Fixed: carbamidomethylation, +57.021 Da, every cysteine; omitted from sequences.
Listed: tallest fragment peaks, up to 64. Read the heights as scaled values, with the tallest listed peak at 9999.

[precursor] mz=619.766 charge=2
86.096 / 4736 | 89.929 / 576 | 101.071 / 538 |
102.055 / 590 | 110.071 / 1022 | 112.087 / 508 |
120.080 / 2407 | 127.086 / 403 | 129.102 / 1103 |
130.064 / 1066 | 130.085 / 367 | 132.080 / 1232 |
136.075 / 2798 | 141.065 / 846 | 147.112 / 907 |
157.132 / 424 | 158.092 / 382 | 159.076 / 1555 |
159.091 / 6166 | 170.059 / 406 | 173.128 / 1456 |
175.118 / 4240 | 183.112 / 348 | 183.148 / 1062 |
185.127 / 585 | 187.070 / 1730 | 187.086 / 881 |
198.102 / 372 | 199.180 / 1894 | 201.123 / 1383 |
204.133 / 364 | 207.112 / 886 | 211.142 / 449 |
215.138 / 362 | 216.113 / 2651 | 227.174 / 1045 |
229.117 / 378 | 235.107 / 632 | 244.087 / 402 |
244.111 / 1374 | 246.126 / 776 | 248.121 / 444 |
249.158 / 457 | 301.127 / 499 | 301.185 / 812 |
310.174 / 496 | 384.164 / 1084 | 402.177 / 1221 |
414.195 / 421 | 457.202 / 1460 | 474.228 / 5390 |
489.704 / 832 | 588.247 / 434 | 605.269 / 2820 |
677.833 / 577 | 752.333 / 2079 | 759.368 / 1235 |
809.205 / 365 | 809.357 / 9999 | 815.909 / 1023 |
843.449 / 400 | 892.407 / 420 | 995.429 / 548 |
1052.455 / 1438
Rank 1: GEGWGFMPSDR (confidence 99%)
Share of listed intensity explained: 50% | Bonds covered: 7 of 10 | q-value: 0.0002
Assigned peaks: 809.357 is y7, 159.091 is immonium W, 474.228 is y4, 175.118 is y1, 605.269 is y5, 120.080 is immonium F, 752.333 is y6, 187.070 is b2, 159.076 is a2, 457.202 is y4-NH3, 1052.455 is y9, 489.704 is y8-NH3++, 102.055 is immonium E, 995.429 is y8, 112.087 is immonium R-NH3, 301.127 is int GWG, 588.247 is y5-NH3, 158.092 is y1-NH3

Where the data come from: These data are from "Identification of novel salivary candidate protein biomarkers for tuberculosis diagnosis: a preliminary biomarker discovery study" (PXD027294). The analysed material came from Homo sapiens. Experimental condition: material: saliva. Proteolytic enzyme: trypsin. The measurements used Q Exactive as the mass spectrometer and HCD for fragmentation.